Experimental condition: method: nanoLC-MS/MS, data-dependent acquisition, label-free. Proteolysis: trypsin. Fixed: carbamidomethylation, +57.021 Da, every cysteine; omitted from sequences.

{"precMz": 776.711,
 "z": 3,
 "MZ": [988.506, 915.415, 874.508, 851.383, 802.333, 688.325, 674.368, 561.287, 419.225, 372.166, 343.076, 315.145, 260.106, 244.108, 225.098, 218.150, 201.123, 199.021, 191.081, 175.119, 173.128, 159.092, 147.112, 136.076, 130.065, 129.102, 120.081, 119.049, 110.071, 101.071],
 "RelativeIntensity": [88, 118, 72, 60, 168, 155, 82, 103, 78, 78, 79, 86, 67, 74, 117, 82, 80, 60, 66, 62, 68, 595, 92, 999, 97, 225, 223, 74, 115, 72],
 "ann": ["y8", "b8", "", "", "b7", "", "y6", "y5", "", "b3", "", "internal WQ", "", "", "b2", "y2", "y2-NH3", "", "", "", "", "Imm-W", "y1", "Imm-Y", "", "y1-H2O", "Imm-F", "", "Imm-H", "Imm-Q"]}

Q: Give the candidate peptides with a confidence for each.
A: SHFSLDDLYVYWQIVDEAK, probability 99%